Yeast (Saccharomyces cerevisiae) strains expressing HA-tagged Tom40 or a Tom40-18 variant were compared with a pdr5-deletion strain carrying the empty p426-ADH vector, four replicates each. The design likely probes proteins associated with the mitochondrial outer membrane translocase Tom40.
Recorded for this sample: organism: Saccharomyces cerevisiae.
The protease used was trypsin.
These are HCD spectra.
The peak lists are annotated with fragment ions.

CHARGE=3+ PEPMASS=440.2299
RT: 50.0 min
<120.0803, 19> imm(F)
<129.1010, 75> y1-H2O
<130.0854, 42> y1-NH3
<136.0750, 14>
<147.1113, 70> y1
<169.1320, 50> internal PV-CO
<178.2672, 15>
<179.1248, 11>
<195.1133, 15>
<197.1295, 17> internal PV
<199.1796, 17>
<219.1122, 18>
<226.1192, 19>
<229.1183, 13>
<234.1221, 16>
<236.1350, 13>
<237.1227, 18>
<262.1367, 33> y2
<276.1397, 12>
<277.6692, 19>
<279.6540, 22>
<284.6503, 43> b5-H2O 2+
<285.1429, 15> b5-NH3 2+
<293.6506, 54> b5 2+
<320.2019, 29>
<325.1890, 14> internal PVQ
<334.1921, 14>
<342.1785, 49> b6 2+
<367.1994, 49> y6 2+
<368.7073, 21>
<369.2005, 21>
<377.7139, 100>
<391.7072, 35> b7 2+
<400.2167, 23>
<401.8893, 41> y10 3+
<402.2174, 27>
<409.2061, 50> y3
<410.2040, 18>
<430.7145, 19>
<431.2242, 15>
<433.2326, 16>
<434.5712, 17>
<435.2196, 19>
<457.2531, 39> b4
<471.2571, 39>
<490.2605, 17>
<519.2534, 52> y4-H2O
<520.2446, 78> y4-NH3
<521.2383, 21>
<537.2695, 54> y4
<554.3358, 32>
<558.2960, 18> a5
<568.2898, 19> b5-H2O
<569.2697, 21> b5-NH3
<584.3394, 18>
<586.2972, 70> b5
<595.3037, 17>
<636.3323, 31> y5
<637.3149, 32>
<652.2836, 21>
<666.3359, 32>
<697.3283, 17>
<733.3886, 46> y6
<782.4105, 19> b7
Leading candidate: DGRKEPVQFDK - 99%
Elemental formula: C57H91N17O19
Monoisotopic mass: 1317.6677 Da
Precursor error: +0.1 ppm
Cleavages seen: 8 of 10
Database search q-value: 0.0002
Observed mass: 1317.668 Da